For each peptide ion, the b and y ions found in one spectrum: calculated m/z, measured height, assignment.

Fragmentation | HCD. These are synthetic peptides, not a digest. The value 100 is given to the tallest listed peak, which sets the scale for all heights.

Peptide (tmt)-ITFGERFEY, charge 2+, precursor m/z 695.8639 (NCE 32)
[182.081,15] y1
[311.124,4] y2
[343.254,79] b1
[444.302,38] b2
[458.192,3] y3
[467.271,72] b6 2+
[474.217,3] y7 2+
[540.806,13] b7 2+
[605.327,100] b8 2+
[648.392,30] b4
[743.336,3] y5
[777.434,45] b5
[800.357,16] y6
[947.426,22] y7
[1048.473,85] y8

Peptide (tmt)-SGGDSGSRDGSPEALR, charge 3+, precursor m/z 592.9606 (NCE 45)
[175.119,100] y1
[288.203,5] y2
[293.171,5] y5 2+
[317.202,9] b1
[359.240,30] y3
[374.224,5] b2
[431.245,13] b3
[467.233,4] b8 2+
[488.283,8] y4
[524.746,10] b9 2+
[546.272,59] b4
[553.257,4] b10 2+
[585.336,27] y5
[596.773,23] b11 2+
[616.305,25] y12 2+
[633.304,10] b5
[672.367,6] y6
[690.326,18] b6
[709.821,33] b13 2+
[729.389,42] y7
[745.339,7] b14 2+
[777.358,9] b7
[801.881,3] b15 2+
[844.416,20] y8

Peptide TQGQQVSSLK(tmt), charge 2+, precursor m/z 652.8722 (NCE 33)
[230.114,30] b2
[287.135,8] b3
[376.276,33] y1
[415.194,11] b4
[489.360,17] y2
[543.252,6] b5
[576.392,30] y3
[642.321,2] b6
[663.424,100] y4
[762.492,48] y5
[890.551,27] y6
[1018.609,3] y7
[1075.631,28] y8